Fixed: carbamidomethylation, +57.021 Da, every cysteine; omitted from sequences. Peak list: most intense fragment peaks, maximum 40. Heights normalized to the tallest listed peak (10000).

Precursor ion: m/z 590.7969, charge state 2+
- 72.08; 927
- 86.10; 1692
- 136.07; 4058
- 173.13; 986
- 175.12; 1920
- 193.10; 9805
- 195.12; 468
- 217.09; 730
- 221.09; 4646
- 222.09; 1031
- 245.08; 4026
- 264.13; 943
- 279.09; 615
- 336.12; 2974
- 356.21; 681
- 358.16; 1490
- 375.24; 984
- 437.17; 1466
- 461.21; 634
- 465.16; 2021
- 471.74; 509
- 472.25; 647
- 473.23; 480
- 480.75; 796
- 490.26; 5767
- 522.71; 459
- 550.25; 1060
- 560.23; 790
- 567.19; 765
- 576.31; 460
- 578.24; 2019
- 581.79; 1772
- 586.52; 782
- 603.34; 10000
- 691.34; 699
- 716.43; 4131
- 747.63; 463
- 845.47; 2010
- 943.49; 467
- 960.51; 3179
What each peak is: {"y_5": 603.34, "a_2": 193.10, "y_4": 490.26, "b_2": 221.09, "y_6": 716.43, "Imm-Y": 136.07, "int(DE)": 245.08, "y_8": 960.51, "b_3": 336.12, "b_4": 465.16, "b_5": 578.24, "y_7": 845.47, "y_1": 175.12, "precursor-H2O(2+)": 581.79, "Imm-L/I": 86.10, "a_4": 437.17, "a_5": 550.25, "y_3": 375.24, "Imm-V": 72.08, "y_8(2+)": 480.75, "b_5-H2O": 560.23, "b_6": 691.34, "y_4-H2O": 472.25, "y_8-H2O(2+)": 471.74, "y_4-NH3": 473.23, "y_8-NH3": 943.49}
Proposed peptide: GYDELLDTVR (0.99)
Mods: none
Calculated mass: 1179.5772 Da
Intensity explained: 87%
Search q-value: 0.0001
Protein: DJ-1/PfpI family protein (pfpI, I3R4A3)
Location: 97-106
Species: Haloferax mediterranei

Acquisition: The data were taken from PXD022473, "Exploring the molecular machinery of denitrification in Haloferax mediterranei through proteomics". Species of origin: Haloferax mediterranei ATCC 33500. The study characterises the membrane proteome of the haloarchaeon Haloferax mediterranei grown anaerobically with nitrate (denitrifying conditions). Membranes were solubilised with Triton X-100 into micelles, which were enriched for denitrification enzymes by two anion-exchange chromatography steps, and the crude extract and eluates were analysed by LC-MS/MS. Experimental condition: strain: R-4 (ATCC 33500); material: membrane fraction (detergent micelles); genotype: wild type; treatment: anaerobic with 50 mM nitrate (denitrifying); time: 6 days anaerobic incubation; medium: 20% salt water with 0.5% yeast extract; extract: Triton X-100 solubilised membrane proteins; method: reversed-phase peptide LC, positive ESI QTOF, Auto MS/MS. The protease here was trypsin. Fragmentation = CID.